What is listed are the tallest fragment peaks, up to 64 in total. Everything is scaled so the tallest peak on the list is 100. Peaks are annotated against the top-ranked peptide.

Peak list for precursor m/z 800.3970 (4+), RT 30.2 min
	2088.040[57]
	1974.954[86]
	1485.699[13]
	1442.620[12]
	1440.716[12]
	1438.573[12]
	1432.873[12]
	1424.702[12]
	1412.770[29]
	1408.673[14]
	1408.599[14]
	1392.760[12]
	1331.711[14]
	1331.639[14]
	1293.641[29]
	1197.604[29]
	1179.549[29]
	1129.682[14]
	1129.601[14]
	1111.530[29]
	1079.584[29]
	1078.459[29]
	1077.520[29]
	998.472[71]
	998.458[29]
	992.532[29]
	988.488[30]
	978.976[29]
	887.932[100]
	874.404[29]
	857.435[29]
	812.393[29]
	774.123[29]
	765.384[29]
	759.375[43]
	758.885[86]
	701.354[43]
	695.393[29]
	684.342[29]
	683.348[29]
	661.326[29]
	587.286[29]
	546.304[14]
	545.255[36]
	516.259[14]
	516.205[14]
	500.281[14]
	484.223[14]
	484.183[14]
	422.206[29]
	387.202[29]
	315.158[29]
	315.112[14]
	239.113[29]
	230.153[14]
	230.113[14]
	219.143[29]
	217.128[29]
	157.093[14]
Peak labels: y13++ at 758.885 | y15++ at 887.932 | y17+ at 1974.954 | y18+ at 2088.040 | b2+ at 239.113 | b6+ at 683.348 | b7+ at 812.393 | b9+ at 998.458 | b10+ at 1111.530 | y4-NH3+ at 545.255 | y12-H2O++ at 701.354 | y17-H2O++ at 978.976 | b12-H2O+ at 1293.641
Sequences that fit:
1) THPLYAEADLLSIEEPSALRDDSLINC(cam)R - 0.90
Modified residues: carbamidomethylation on C27
Formula: C137H220N38O48S
Calculated monoisotopic mass: 3197.5663 Da
Precursor error: -2.3 ppm
Explained intensity: 37%
Bonds covered: 8 of 27
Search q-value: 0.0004
Observed mass: 3197.559 Da
Order taken from the database: T1-H2, P3-A6, A8-D9, S12-I13, P16-R28

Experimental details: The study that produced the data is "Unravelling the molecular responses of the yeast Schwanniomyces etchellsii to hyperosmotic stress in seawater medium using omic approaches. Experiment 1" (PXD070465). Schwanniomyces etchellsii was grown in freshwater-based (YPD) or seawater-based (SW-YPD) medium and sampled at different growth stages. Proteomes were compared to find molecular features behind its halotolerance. Conditions of this sample: organism: Schwanniomyces etchellsii; strain: CECT 11406; material: yeast cells. Enzyme: trypsin. Mass spectrometer used: TripleTOF 6600+.